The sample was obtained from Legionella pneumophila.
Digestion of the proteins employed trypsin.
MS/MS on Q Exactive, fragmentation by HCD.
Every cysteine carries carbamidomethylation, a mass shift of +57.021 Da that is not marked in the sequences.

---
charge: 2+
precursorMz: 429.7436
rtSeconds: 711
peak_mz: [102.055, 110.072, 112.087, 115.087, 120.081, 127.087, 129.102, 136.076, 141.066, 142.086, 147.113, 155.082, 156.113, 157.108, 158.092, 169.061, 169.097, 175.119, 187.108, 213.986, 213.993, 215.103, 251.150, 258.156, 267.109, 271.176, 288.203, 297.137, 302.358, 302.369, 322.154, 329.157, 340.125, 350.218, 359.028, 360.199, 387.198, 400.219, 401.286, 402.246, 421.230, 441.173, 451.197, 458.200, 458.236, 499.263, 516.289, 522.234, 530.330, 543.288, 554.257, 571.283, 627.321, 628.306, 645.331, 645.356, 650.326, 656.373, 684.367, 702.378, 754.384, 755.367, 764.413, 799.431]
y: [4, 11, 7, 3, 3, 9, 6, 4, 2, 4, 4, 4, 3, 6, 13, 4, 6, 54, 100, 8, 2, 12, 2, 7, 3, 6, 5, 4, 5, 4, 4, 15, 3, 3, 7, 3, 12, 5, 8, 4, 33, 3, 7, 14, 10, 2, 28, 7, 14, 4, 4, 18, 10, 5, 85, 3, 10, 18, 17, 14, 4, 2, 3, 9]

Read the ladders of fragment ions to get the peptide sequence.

Since the precursor at m/z 429.7436 has charge 2+, its neutral mass is 857.473 Da.

From a start of water plus a proton (19.018), the y ions read from the C-terminal end:
y1 175.119: +156.101 = R
y2 288.203: +113.084 = L/I
y3 401.286: +113.083 = L/I
y4 530.330: +129.044 = E
y5 645.356: +115.026 = D
y6 702.378: +57.022 = G
Mass difference, last y ion to MH+: 156.10 = R

b series from the N-terminal end, starting value H+ (1.007):
b? 329.157: +328.150 = a gap, left open
b? 458.200: +129.043 = E
b? 571.283: +113.083 = L/I
b? 684.367: +113.084 = L/I
From the last b ion to the whole peptide (MH+ - H2O): 156.10 = R

The matched peptide is RGDELLR, calculated mass 857.472 Da. Caveat: nothing in these steps tells L from I.

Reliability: 0.99
Identified fragments:
imm. E	102.055
imm. R-NH3	112.087
y1-H2O	157.108
y1-NH3	158.092
y1	175.119
y2-NH3	271.176
y2	288.203
b3	329.157
y3	401.286
precursor-NH3++	421.230
b4-NH3	441.173
b4	458.200
y4	530.330
a5	543.288
b5-NH3	554.257
b5	571.283
y5	645.356
a6	656.373
b6	684.367
y6	702.378